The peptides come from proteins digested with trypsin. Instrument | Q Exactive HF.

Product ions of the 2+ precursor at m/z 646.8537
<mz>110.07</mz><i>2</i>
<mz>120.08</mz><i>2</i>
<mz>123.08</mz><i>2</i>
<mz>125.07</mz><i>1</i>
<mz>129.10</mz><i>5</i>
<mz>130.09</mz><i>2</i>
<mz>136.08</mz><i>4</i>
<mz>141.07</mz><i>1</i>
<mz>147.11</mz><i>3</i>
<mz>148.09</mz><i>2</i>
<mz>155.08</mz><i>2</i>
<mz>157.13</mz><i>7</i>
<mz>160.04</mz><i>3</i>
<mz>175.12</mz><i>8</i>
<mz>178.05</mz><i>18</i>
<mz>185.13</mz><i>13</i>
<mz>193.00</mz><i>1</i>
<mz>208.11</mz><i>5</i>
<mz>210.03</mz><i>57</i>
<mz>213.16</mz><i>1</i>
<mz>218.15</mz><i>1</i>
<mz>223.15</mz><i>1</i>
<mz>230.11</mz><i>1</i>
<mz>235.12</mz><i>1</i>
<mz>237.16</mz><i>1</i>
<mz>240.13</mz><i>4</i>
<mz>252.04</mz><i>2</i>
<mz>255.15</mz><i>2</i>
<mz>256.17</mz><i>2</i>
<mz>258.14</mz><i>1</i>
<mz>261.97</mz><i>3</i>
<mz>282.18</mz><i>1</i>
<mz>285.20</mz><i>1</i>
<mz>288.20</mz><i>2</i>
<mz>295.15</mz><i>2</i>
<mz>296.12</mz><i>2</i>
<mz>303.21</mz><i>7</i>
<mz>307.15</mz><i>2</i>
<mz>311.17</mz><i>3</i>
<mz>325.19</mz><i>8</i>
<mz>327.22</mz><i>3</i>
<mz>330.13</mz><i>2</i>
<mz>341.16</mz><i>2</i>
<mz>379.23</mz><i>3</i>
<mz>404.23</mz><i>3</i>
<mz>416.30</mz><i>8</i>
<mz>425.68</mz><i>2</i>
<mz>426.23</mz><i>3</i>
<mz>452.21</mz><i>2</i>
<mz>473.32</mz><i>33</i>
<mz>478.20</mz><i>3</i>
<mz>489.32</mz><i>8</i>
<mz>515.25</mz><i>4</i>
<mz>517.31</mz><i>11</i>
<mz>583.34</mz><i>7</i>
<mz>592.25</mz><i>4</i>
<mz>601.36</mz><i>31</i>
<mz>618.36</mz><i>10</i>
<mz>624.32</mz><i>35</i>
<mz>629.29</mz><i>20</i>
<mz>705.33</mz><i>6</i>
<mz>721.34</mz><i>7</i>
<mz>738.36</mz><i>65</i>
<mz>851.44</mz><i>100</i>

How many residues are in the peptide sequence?
Number of residues: 12.

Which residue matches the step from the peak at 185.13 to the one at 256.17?
Between the peaks lies a gap of 71.04, matching alanine (A), for which the residue mass is 71.04.

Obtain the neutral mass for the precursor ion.
From (m/z − 1.00728) × 2 we get 1291.693 Da.

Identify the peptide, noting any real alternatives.
LAASVLNC[+47.9847]GLRK
Certainty: high, 90%

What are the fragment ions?
851.44 -> y(7), 738.36 -> y(6), 624.32 -> y(5), 473.32 -> y(4), 185.13 -> b(2), 325.19 -> b(4)-H2O, 416.30 -> y(3), 303.21 -> y(2), 721.34 -> y(6)-NH3, 157.13 -> a(2), 129.10 -> y(1)-H2O, 327.22 -> GLR internal, 147.11 -> y(1), 426.23 -> y(7)(2+), 478.20 -> VLNC[+47.9847] internal, 256.17 -> b(3), 130.09 -> y(1)-NH3, 230.11 -> AAS internal, 285.20 -> y(2)-H2O, 213.16 -> VL internal

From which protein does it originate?
Ribosomal protein L19 (CHLRE_02g075700v5, A8IA18), residues 10 to 21.

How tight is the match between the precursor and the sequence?
Against the calculated m/z of 646.8532, the error is +0.8 ppm.